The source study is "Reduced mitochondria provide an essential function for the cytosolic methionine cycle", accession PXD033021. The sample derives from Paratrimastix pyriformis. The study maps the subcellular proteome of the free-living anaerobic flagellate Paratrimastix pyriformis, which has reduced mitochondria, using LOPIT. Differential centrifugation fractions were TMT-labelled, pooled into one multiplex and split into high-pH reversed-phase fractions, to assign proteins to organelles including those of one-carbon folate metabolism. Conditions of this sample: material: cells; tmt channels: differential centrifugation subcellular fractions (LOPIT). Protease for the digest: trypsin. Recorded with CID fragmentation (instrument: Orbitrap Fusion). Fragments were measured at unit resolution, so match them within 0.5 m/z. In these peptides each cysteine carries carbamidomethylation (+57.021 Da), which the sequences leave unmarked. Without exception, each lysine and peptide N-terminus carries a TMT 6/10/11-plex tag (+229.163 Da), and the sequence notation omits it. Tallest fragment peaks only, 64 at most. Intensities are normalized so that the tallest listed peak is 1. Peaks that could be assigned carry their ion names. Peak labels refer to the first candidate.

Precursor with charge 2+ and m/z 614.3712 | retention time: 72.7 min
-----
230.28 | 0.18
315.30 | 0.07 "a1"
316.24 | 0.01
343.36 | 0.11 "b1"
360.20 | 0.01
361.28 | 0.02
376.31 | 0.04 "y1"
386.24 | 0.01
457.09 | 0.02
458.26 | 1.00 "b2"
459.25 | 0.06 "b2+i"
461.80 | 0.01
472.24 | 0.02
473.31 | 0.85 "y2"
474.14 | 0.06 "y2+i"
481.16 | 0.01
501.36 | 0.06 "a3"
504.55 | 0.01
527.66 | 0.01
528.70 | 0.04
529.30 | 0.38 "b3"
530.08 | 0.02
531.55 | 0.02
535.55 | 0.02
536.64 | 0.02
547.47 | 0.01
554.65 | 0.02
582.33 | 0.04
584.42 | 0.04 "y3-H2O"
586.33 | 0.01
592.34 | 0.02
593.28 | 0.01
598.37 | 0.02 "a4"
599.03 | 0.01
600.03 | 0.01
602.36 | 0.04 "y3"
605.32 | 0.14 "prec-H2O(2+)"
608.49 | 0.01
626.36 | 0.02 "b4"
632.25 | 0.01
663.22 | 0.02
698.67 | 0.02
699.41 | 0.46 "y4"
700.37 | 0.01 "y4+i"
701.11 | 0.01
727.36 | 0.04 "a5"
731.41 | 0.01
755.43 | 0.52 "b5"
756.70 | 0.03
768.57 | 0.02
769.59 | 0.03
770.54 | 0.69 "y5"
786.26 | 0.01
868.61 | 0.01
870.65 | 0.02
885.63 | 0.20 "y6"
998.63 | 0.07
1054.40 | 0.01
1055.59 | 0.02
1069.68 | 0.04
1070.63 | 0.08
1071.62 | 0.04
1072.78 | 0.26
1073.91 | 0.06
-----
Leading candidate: LDAPEPK, secure, 99%
Mods: only the fixed ones; Precursor mass error: +0.2 ppm; Intensity explained: 78%; Source protein: Dynein heavy chain 5 (PAPYR_5946, A0ABQ8UM14); Residues: 204-210; Organism: Paratrimastix pyriformis; Observed mass: 1226.728 Da; Order not shown by the fragments: none